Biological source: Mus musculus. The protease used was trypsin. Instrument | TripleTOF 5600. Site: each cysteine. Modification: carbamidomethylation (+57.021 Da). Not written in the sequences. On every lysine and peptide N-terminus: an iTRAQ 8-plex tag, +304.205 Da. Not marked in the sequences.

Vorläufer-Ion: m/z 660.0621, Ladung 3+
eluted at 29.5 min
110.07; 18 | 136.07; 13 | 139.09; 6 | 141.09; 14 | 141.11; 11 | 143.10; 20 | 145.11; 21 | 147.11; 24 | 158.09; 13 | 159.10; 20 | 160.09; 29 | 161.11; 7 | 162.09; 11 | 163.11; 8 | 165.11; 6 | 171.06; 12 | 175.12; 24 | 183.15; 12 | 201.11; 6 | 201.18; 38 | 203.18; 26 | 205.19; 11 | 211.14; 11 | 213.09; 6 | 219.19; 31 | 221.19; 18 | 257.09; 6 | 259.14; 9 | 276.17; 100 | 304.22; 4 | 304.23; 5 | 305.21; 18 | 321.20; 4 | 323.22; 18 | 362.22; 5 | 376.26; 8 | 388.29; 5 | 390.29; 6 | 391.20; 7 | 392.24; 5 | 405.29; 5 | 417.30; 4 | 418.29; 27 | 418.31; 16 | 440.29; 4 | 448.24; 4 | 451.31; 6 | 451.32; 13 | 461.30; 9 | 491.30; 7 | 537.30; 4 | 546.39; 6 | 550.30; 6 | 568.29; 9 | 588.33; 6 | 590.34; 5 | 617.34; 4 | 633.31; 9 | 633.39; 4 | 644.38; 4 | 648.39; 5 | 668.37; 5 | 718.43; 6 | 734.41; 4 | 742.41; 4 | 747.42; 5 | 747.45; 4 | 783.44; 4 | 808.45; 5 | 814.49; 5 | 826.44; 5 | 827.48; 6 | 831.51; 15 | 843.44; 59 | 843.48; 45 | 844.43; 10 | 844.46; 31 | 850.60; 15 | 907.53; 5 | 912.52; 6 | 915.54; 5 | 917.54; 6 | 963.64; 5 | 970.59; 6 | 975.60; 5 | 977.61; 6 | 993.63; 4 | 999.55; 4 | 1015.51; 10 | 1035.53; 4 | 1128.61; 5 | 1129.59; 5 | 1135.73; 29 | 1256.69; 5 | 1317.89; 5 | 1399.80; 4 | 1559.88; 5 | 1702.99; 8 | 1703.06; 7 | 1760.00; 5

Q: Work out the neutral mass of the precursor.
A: Computed: 1977.164 Da. Method: (m/z − 1.00728) × 3.

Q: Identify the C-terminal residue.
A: R, that is, arginine.

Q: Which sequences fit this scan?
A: IKLGDPLLEDTR
Estimated probability: 0.99

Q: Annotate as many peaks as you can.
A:
276.17 → y2
1135.73 → b5
418.29 → b1
175.12 → y1
305.21 → intact tag
850.60 → b2
158.09 → y1-17
1015.51 → y9
633.31 → y5
259.14 → y2-17
1702.99 → b10
391.20 → y3
826.44 → y7-17
1128.61 → y10

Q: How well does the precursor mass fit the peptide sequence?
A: Theoretical m/z 660.0646; mass error -3.8 ppm.

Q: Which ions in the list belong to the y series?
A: y1, y2, y3, y5, y9 and y10.

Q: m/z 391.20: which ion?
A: Assignment for m/z 391.20: y3, i.e. the last 3 residues (DTR), charge 1+.

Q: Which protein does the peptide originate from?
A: 4-trimethylaminobutyraldehyde dehydrogenase (Aldh9a1, Q9JLJ2), residues 315 to 326.